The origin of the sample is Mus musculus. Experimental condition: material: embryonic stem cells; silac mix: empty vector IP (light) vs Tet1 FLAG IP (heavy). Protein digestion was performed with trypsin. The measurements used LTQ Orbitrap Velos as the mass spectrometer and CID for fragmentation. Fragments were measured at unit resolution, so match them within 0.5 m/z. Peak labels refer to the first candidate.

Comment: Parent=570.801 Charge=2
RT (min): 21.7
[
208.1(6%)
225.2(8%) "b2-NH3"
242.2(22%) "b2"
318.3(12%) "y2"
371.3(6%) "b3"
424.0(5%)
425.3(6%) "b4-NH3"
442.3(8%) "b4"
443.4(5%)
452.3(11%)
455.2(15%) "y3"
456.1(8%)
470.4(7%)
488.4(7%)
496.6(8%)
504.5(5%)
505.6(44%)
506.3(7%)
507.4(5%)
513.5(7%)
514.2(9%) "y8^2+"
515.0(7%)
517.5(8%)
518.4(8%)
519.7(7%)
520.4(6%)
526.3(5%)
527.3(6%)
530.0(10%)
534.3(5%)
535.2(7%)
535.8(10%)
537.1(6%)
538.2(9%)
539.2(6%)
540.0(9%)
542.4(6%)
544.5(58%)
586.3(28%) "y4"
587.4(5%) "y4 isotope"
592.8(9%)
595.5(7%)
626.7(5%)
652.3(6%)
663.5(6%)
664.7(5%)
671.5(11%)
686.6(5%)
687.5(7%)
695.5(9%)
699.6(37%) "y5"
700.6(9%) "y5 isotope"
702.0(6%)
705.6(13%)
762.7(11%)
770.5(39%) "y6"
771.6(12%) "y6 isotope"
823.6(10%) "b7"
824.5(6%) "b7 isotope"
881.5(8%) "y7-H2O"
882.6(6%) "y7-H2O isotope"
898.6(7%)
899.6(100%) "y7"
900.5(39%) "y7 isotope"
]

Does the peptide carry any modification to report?
Yes. Reportable: a heavy SILAC label on K9.

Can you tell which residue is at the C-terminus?
K, that is, lysine.

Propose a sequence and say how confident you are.
LQEALMHYK(+8)
Probability: 99%

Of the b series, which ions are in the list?
b2, b3, b4 and b7.